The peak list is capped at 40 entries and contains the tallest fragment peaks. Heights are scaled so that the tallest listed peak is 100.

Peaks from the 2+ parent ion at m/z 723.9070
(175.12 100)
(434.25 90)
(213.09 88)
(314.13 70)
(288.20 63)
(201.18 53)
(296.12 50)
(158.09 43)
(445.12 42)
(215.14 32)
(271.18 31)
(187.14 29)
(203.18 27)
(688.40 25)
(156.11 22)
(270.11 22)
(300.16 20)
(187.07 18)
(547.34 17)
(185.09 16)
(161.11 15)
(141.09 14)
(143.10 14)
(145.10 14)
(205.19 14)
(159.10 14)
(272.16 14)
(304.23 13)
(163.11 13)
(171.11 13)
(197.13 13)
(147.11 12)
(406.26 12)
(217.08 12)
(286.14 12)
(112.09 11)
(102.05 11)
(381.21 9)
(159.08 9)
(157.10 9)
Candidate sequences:
1. (+304.21)-ELPDTLGELR (99%)
Mods: an iTRAQ 8-plex tag on the N-terminus | Elemental formula: C56[13C]7H107N16[15N]O21 | Precursor mass error: -2.6 ppm | Explained intensity: 50% | Bond coverage: 5 of 9 | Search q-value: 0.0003 | Stretches of unproven order: P3-D4, T5-E8
Ion assignments: immonium E at 102.05; immonium R-NH3 at 112.09; y1-NH3 at 158.09; y1 at 175.12; y2-NH3 at 271.18; internal TLG at 272.16; y2 at 288.20; internal PDT-H2O at 296.12; internal LGE at 300.16; internal PDT at 314.13; a1 at 406.26; b1 at 434.25; b2 at 547.34; y6 at 688.40

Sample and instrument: The sample under study is from Rattus rattus. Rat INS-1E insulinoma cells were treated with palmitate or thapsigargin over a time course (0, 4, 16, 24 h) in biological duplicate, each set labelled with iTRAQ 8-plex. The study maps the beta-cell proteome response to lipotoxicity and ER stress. The sample: material: INS-1E insulinoma cells; strain: INS-1E. Enzymatic digestion was performed using trypsin. For these measurements the instrument was LTQ Orbitrap Velos and fragmentation was done by HCD.